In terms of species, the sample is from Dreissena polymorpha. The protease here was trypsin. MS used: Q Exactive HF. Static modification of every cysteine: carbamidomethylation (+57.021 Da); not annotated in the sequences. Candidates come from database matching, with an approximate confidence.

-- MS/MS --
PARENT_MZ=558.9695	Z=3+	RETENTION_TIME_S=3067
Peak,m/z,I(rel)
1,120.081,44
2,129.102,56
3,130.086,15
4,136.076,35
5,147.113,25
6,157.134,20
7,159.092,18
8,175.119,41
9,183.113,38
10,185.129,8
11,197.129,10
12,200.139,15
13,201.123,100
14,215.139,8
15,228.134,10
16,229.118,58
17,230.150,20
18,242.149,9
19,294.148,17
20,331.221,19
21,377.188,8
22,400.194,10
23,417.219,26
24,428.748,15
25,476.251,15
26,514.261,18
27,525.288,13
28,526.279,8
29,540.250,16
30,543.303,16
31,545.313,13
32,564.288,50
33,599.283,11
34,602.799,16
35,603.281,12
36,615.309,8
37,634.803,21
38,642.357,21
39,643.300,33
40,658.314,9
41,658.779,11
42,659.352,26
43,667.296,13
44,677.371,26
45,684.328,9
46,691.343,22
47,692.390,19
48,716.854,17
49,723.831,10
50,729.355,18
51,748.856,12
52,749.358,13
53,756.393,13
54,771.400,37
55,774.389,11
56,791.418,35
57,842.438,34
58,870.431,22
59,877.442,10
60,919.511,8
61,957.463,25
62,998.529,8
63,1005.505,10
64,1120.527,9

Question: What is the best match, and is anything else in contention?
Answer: KRLEDEINLFNQR, probability 99%

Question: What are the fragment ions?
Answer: 120.081 imm(F), 175.119 y1, 400.194 y3-NH3, 417.219 y3, 514.261 internal-RLED, 564.288 y4, 642.357 b5, 677.371 y5, 771.400 b6, 774.389 y6-NH3, 791.418 y6, 998.529 b8

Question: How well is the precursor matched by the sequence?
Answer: theoretical_mz=558.9689; error=+1.0 ppm.